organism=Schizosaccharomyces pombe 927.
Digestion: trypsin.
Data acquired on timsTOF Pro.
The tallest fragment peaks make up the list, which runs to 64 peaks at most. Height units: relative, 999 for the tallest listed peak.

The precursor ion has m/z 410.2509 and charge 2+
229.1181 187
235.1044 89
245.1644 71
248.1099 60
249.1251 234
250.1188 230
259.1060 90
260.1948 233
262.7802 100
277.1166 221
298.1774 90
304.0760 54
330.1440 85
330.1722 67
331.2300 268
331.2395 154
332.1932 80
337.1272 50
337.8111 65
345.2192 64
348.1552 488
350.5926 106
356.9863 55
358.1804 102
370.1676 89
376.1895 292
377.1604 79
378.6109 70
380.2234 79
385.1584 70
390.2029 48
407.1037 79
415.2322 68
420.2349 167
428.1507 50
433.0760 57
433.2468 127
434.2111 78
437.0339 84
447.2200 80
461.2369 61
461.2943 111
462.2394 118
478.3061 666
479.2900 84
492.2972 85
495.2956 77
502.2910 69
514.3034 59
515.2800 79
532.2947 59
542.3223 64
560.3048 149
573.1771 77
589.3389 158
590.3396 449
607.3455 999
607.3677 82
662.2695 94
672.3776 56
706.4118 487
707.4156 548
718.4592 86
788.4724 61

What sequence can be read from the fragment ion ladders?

Neutral mass 818.487 Da (precursor m/z 410.2509, 2+).

y ladder from the C-terminus, baseline water + proton = 19.018:
y2 260.1948: +241.1770 = a gap that fits K + L/I (order open)
y3 331.2300: +71.0352 = A
y4 478.3061: +147.0761 = F
y5 607.3455: +129.0394 = E
y6 706.4118: +99.0663 = V
The whole peptide (MH+) lies 113.08 above the last y ion, matching L/I

From these steps alone: LVEFA{241.1770}. Each L may be isoleucine.

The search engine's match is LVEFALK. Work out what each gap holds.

LK accounts for the 241.1770 gap (calc. 241.179).
Whole peptide: calculated 818.490 Da, measured 818.487.

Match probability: 99%
Peaks accounted for:
  607.3455 y5
  478.3061 y4
  348.1552 int(EFA)
  706.4118 y6
  331.2300 y3
  260.1948 y2
  589.3389 y5-18
  560.3048 b5
  330.1440 int(EFA-18)
  332.1932 int(FAL)
  447.2200 int(VEFA)
  461.2369 int(EFAL)